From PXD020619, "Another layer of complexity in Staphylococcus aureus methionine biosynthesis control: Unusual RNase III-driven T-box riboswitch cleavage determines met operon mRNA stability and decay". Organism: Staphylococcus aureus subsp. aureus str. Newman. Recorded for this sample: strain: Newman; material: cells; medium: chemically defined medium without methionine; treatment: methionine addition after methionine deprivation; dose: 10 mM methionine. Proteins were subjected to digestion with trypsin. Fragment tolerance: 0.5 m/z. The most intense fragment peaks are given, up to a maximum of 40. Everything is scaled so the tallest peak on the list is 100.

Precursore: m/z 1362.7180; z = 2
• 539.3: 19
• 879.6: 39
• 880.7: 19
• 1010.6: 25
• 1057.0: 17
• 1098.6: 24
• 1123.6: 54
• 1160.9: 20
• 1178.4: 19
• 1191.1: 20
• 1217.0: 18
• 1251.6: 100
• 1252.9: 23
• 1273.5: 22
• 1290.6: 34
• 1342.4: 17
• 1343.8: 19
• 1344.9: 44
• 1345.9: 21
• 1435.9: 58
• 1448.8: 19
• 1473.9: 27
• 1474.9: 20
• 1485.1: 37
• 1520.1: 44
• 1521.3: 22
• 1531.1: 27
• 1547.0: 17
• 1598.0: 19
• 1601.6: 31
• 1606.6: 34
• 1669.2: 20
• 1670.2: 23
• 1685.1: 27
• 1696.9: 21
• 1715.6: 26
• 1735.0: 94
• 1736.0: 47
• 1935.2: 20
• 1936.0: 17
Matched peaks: 879.6 [y(8)+] | 1010.6 [y(9)+] | 1123.6 [y(10)+] | 1251.6 [y(11)+] | 1435.9 [y(13)+] | 1735.0 [y(16)+] | 1935.2 [y(18)+] | 1473.9 [b(14)+] | 1601.6 [b(15)+] | 1343.8 [b(13)-NH3+] | 1696.9 [b(16)-H2O+] | 880.7 [y(8)+ isotope] | 1474.9 [b(14)+ isotope] | 1736.0 [y(16)+ isotope] | 1936.0 [y(18)+ isotope]
Candidates, best first:
1) SFINLSQTVGELAIQLMYNAPSSIK 90%
Mods: none; Mass error: +0.4 ppm; Explained intensity: 49%; Cleavages seen: 7 of 24; Protein match: D-3-phosphoglycerate dehydrogenase (serA, A0A0H3KDB7); Protein positions: 330-354; Species: Staphylococcus aureus; Measured neutral mass: 2723.421 Da